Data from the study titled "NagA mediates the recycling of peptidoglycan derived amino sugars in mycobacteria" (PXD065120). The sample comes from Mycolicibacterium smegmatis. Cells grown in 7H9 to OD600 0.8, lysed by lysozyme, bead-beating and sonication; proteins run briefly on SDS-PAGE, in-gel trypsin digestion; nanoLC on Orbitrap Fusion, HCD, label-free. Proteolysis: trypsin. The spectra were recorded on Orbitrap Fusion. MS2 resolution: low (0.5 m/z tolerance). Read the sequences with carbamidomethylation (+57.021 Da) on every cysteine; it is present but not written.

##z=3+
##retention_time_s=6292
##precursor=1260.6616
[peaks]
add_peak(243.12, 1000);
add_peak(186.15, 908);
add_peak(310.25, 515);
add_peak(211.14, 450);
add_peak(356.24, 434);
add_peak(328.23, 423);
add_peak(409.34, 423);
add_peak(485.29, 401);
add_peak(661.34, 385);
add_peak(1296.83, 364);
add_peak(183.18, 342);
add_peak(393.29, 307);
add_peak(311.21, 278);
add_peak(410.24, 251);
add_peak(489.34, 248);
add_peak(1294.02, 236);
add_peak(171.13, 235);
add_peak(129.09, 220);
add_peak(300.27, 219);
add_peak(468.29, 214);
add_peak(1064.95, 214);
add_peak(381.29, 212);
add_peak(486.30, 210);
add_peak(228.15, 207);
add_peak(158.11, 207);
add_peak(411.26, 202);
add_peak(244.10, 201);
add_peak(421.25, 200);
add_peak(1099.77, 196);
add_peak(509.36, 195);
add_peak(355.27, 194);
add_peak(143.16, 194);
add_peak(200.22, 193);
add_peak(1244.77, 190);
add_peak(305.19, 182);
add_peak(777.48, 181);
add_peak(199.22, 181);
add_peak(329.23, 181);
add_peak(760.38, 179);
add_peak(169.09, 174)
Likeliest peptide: NAGIEPLVVVSDVDEDAIIAAHPSAPPDQVVTALASAK [fairly confident, 90%]
Mods: none | Elemental formula: C166H271N43O57 | Precursor mass error: +0.0 ppm | Cleavages seen: 11 of 37 | Protein match: Nucleoside triphosphate pyrophosphatase (MSMEG_1811, A0QTE5) | Protein's organism: Mycolicibacterium smegmatis
Assignments:
m/z 243.12: b3
m/z 186.15: b2
m/z 356.24: b4
m/z 328.23: a4
m/z 485.29: b5
m/z 661.34: y7
m/z 1296.83: y13
m/z 489.34: y5
m/z 1294.02: y26 2+
m/z 129.09: y1-H2O
m/z 468.29: b5-NH3
m/z 1064.95: y22 2+
m/z 158.11: a2
m/z 200.22: y2-H2O
m/z 305.19: y3
m/z 777.48: b8-NH3
m/z 760.38: y8
m/z 169.09: b2-NH3